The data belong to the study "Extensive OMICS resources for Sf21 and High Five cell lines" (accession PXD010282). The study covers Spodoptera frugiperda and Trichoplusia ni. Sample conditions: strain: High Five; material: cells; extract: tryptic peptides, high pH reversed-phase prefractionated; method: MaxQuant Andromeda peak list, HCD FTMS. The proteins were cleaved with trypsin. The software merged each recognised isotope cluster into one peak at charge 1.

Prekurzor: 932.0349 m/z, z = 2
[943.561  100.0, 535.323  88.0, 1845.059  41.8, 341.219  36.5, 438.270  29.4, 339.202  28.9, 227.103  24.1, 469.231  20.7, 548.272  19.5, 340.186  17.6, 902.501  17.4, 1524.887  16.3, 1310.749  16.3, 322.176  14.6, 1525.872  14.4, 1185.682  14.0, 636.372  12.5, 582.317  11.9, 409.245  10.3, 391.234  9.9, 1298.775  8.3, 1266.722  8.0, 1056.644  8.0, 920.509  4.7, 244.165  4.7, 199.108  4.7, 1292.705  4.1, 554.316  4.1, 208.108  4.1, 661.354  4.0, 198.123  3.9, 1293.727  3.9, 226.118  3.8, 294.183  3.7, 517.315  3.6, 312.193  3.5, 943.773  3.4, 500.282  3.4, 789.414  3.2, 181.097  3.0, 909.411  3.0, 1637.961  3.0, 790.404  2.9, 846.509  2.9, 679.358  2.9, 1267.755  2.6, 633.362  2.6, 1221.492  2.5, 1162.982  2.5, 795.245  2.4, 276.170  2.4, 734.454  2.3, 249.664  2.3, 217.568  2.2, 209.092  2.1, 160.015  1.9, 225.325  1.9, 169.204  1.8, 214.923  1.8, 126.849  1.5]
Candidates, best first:
  QPLPEIELPPITPPPPK - high, 99%
Explained intensity: 76% | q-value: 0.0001 | Source protein: phosphatidate phosphatase (LOC113496963, A0A7E5VVL8) | Protein positions: 966-982 | Protein's organism: Trichoplusia ni
Annotated peaks: y(2) at 244.17; y(3) at 341.22; y(4) at 438.27; y(5) at 535.32; y(6) at 636.37; y(8) at 846.51; y(9) at 943.56; y(10) at 1056.64; y(11) at 1185.68; y(12) at 1298.78; y(15) at 1637.96; b(2) at 226.12; b(3) at 339.20; b(8) at 920.51; b(2)-H2O at 208.11; b(2)-NH3 at 209.09; b(3)-NH3 at 322.18; b(5)-NH3 at 548.27; b(6)-NH3 at 661.35; b(7)-H2O at 789.41; b(7)-NH3 at 790.40; b(8)-H2O at 902.50; a(2) at 198.12; int TP-H2O at 181.10; int TP at 199.11; int PE at 227.10; int PIT-H2O at 294.18; int PIT at 312.19; int LPE at 340.19; int PPIT at 409.25; int PEIE at 469.23; int PEIEL at 582.32